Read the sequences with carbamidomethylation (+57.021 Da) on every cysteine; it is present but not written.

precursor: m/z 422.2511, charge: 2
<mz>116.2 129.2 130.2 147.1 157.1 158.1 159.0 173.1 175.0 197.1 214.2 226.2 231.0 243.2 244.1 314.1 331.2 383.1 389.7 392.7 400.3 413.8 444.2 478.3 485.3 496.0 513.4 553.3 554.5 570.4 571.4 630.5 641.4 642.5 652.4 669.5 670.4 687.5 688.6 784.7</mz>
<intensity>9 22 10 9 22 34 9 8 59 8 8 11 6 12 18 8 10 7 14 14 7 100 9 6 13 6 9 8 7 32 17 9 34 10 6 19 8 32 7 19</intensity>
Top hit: RGWIGVR (confidence 99%)
Formula: C38H62N14O8 | Theoretical neutral mass: 842.4875 Da | Mass error: +0.2 ppm | Share of listed intensity explained: 38% | Bond coverage: 6 of 6 | Observed mass: 842.488 Da | Order not fixed by the main ion series: none
Fragment matches:
175.0 y1
331.2 y3
444.2 y4
630.5 y5
687.5 y6
214.2 b2
400.3 b3
513.4 b4
570.4 b5
669.5 b6
197.1 b2-NH3
553.3 b5-NH3
652.4 b6-NH3
129.2 a1
670.4 b6+i
688.6 y6+i

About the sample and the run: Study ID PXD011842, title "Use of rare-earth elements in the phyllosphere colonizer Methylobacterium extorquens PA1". The biological material was derived from Methylorubrum extorquens PA1. Sample conditions: strain: PA1; material: bacterial cells. Proteins were cut into peptides with trypsin. The spectra come from Orbitrap Fusion, and fragmentation was by HCD. Fragment tolerance: 0.5 m/z.